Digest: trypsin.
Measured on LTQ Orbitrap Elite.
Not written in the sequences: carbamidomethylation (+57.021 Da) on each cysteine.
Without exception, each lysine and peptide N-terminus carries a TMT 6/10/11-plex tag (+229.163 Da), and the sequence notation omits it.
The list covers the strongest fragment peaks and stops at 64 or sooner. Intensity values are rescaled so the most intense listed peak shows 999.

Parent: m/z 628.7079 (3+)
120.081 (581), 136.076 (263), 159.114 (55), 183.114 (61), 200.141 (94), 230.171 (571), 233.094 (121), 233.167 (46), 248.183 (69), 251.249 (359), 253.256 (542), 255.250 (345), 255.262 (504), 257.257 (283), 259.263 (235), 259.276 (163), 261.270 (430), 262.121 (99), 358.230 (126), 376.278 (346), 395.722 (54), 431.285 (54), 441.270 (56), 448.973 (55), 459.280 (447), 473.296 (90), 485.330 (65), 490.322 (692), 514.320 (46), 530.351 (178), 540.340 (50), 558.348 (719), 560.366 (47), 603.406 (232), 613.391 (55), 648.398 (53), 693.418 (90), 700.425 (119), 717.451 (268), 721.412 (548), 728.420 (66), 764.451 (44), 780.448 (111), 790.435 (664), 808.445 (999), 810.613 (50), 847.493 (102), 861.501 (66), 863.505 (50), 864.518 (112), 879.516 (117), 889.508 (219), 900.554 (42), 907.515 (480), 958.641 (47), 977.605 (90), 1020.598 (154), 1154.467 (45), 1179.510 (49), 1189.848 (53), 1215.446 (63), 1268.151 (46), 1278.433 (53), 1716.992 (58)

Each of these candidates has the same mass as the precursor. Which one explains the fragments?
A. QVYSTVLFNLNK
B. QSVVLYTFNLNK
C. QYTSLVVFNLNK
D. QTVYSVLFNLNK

QTVYSVLFNLNK, labeled D.

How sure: high
Fragment assignments:
  120.081 imm F
  136.076 imm Y
  230.171 intact tag
  262.121 internal-FN
  358.230 b1
  376.278 y1
  431.285 a2
  441.270 b2-H2O
  459.280 b2
  473.296 y2-NH3
  490.322 y2
  530.351 a3
  540.340 b3-H2O
  558.348 b3
  603.406 y3
  693.418 a4
  700.425 y4-NH3
  717.451 y4
  721.412 b4
  780.448 a5
  790.435 b5-H2O
  808.445 b5
  847.493 y5-NH3
  864.518 y5
  879.516 a6
  889.508 b6-H2O
  907.515 b6
  977.605 y6
  1020.598 b7